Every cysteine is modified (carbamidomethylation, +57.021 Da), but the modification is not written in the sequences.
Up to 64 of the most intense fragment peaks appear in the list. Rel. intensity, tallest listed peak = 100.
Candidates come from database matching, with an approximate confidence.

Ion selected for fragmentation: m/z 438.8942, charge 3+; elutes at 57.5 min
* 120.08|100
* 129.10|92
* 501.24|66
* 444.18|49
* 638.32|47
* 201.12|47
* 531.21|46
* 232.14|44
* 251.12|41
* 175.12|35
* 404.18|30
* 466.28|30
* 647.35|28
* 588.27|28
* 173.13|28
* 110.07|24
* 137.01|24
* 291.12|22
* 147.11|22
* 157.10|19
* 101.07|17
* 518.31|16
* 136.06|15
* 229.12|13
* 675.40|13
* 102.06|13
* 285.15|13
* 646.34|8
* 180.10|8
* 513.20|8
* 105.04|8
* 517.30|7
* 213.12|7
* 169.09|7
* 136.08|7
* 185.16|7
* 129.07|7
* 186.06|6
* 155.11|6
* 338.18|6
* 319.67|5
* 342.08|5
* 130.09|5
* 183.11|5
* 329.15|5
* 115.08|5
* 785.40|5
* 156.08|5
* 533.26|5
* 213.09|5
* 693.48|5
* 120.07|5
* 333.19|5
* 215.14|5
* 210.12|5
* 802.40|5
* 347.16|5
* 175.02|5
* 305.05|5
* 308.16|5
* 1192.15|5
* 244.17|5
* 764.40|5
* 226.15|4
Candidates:
- GVQVETISPGDGR (confidence 99%)
Formula: C54H91N17O21; Precursor error: +2.5 ppm; Bonds covered: 9 of 12; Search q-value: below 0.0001; Order not shown by the fragments: G1-V2, V4-E5, T6-I7
Fragment assignments:
Q immonium: 101.07
E immonium: 102.06
a2: 129.10
b2: 157.10
y1: 175.12
y2: 232.14
y5²⁺: 251.12
b3: 285.15
y3-H2O: 329.15
y3: 347.16
y4: 404.18
y5: 501.24
y6: 588.27
y8: 802.40
Probable second peptide in the scan: RGDDSFGDKYR, 3+, precursor 439.21. Ions: y2 338.18, b4 444.18, y3 466.28, b5 531.21, y5 638.32

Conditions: Organisms in this study: Macaca mulatta and Rattus norvegicus. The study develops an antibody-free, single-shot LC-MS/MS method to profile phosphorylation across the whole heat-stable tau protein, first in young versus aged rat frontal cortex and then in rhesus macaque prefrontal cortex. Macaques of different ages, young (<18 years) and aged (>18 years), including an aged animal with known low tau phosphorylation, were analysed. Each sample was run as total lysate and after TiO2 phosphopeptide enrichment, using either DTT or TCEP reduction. The sample: material: dorsolateral prefrontal cortex; time: 7 years of age; age group: young; extract: heat-stable fraction, total lysate (unenriched). Protein digestion was performed with trypsin. Spectra were acquired on Q Exactive.